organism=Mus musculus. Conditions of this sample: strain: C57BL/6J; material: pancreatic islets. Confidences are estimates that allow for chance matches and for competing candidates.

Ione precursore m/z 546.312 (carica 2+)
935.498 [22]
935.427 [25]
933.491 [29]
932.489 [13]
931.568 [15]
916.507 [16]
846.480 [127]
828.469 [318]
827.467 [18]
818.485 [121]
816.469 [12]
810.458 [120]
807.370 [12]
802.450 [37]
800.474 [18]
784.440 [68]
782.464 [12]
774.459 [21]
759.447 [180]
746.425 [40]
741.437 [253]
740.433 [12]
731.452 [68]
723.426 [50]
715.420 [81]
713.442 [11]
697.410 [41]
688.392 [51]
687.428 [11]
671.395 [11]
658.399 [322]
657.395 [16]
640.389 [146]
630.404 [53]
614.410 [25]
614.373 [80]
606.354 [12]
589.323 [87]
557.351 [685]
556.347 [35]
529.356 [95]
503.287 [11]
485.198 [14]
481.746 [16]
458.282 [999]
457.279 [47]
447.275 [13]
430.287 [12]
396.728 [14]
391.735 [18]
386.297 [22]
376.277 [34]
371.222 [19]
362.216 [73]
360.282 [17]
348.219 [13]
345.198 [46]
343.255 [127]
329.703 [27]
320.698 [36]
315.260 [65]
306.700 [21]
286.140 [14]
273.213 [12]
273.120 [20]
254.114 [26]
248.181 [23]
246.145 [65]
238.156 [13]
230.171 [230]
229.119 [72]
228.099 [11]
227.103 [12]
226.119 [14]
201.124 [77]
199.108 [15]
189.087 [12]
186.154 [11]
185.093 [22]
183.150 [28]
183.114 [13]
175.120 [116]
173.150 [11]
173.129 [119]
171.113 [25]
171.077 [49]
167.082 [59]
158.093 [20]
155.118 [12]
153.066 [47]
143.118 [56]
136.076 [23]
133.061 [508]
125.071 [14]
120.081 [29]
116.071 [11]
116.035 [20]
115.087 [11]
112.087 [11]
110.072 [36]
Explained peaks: 112.087 imm. R-NH3, 158.093 y1-NH3, 173.129 internal-VT-CO, 175.120 y1, 183.114 internal-VT-H2O, 201.124 internal-VT, 230.171 tag ion, 430.287 a2, 458.282 b2, 529.356 a3, 557.351 b3, 630.404 a4, 640.389 b4-H2O, 658.399 b4, 731.452 a5, 741.437 b5-H2O, 759.447 b5
Putative peptide: [+229.1629]-Q[+0.9840]VVTTASR 90%
Mods: a TMT 6/10/11-plex tag on the N-terminus and deamidation on Q1 | Calculated mass: 1090.6185 Da | Matched intensity: 49% | Cleavages seen: 5 of 7 | Residues the ladder does not order: Q1-V2, A6-S7